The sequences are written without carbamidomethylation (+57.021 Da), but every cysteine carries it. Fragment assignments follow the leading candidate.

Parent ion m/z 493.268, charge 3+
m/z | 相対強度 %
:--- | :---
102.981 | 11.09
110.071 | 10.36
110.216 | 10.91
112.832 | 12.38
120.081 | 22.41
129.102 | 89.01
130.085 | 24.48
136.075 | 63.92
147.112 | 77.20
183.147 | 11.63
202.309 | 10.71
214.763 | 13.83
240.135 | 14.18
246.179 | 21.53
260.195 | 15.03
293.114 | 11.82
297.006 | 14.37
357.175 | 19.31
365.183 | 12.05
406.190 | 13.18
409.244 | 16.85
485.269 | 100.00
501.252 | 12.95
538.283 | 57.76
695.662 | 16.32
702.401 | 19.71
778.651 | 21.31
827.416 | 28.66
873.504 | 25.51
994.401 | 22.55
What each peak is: 485.269 b4 | 129.102 y1-H2O | 147.112 y1 | 136.075 imm(Y) | 538.283 y4 | 827.416 b7 | 130.085 y1-NH3 | 120.081 b2-H2O++ | 246.179 y2 | 357.175 int. QEV | 409.244 y3 | 240.135 b2-NH3
Putative IDs:
1. KQEVLDNLEYVK (prob. 0.99)
Chemical formula: C66H108N16O22; Share of listed intensity explained: 67%; Backbone bonds with an ion: 6 of 11; Protein: Uncharacterized protein (GSPATT00034967001, A0C3X1); Species: Paramecium tetraurelia

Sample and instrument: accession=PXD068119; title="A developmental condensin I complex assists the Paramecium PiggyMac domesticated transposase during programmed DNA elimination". The specimen is from Paramecium tetraurelia. Proteolytic enzyme: trypsin. The data come from timsTOF Pro 2.